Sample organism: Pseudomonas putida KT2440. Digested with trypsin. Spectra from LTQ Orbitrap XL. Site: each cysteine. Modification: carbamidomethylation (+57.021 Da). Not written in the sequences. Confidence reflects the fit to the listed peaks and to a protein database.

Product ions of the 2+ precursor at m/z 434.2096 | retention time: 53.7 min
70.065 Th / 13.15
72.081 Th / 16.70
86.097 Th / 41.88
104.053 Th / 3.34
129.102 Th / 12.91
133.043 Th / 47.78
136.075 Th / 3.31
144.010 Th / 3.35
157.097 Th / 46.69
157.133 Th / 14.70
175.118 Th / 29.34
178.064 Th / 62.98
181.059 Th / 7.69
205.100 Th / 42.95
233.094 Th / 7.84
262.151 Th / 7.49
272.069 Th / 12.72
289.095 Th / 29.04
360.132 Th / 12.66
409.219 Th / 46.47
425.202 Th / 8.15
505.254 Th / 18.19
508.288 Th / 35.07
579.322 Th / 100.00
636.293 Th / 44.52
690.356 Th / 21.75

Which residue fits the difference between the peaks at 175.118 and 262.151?
The match is serine (S): gap 87.033, residue mass 87.032.

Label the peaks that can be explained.
175.12 y1, 262.15 y2, 409.22 y3, 508.29 y4, 579.32 y5, 289.10 b2, 360.13 b3, 690.36 y6-NH3, 272.07 b2-NH3, 133.04 a1, 425.20 precursor-H2O(2+), 72.08 immonium V

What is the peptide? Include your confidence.
CQAVFSR, probability 99%

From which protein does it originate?
Putative glucose-6-phosphate 1-epimerase (yeaD, Q88P33), residues 37 to 43.

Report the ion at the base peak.
Assignment for m/z 579.322: y5, i.e. the last 5 residues (AVFSR), charge 1+.